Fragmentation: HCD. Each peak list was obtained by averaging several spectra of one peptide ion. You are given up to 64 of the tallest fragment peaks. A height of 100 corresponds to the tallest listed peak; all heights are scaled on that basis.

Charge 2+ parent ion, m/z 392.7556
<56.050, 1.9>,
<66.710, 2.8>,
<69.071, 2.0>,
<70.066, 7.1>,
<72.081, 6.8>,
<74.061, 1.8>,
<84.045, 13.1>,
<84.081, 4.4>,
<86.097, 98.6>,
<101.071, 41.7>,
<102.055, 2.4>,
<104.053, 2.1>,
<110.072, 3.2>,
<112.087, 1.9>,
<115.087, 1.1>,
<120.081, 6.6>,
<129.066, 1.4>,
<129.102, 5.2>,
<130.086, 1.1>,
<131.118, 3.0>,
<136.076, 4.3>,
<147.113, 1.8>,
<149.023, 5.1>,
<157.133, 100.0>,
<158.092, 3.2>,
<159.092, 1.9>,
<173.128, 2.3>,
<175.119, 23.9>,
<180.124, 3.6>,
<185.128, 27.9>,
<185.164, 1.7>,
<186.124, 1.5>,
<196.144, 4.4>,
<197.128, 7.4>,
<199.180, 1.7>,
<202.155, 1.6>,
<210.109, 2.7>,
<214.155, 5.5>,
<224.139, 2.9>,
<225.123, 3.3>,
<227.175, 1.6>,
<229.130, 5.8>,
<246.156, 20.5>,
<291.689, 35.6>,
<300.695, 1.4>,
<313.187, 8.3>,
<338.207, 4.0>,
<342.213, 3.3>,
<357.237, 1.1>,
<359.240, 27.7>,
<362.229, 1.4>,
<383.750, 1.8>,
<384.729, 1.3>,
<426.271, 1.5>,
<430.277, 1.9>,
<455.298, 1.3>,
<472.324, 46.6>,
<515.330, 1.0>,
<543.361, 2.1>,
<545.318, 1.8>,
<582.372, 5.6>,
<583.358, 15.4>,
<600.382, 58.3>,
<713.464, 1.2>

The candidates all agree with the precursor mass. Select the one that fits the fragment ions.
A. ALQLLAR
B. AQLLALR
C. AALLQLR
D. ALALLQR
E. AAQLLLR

A, peptide ALQLLAR. Matched b and y fragment ions: 11 for A, 7 for B, 3 for C, 6 for D and 3 for E.

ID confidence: 0.99
Interpreted peaks: 84.05 [immonium Q-NH3], 86.10 [immonium L/I], 101.07 [immonium Q], 112.09 [immonium R-NH3], 157.13 [a2], 158.09 [y1-NH3], 175.12 [y1], 185.13 [b2], 199.18 [LL-CO internal], 227.18 [LL internal], 229.13 [y2-NH3], 246.16 [y2], 300.70 [y5 2+], 313.19 [b3], 342.21 [y3-NH3], 357.24 [y6 2+], 359.24 [y3], 383.75 [p-H2O 2+], 426.27 [b4], 455.30 [y4-NH3], 472.32 [y4], 583.36 [y5-NH3], 600.38 [y5], 713.46 [y6]